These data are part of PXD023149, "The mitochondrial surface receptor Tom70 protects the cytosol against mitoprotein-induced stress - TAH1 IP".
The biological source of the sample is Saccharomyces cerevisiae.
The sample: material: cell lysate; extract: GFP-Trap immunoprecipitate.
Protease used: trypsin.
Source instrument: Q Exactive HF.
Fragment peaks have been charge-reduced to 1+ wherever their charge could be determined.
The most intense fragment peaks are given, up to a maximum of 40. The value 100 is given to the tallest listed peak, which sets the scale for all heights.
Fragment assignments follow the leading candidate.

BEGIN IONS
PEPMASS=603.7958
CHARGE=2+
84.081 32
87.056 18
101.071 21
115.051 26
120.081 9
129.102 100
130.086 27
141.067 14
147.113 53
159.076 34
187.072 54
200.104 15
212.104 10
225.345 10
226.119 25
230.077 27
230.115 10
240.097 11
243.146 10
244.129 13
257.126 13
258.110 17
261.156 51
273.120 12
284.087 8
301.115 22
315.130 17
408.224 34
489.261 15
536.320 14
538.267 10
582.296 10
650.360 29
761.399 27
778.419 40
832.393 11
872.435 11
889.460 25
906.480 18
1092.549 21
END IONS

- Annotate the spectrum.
  y1 +K at 147.113, y2 +N at 261.156, y3 +F at 408.224, y4 +K at 536.320, y5 +N at 650.360, y6 +Q at 778.419, y7 +Q at 906.480, y8^2 +A at 489.261, y9 +D at 1092.549, b1 +(carb)-A at 115.051, b2 +D at 230.077, b3 +A at 301.115, y1-H2O at 129.102, y1-NH3 at 130.086, y2-H2O at 243.146, y2-NH3 at 244.129, y6-NH3 at 761.399, y7-NH3 at 889.460, y9-NH3^2 at 538.267, a1 at 87.056, a3 at 273.120, int(DA-CO) at 159.076, int(DA) at 187.072, int(AQ) at 200.104, int(QQ) at 257.126, int(DAQ) at 315.130, immonium K-NH3 at 84.081, immonium Q at 101.071, immonium F at 120.081

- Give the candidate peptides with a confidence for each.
  1. (carb)-ADAQQNKFNK - strong

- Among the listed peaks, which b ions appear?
  b1, b2 and b3.

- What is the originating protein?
  Immunoglobulin G-binding protein A (spa, P38507, Staphylococcus aureus), residues 93 to 102.

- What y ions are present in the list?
  y1, y2, y3, y4, y5, y6, y7, y8 and y9.

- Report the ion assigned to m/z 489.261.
  What appears at m/z 489.261 is y8^2, namely the last 8 residues (AQQNKFNK), charge 2+.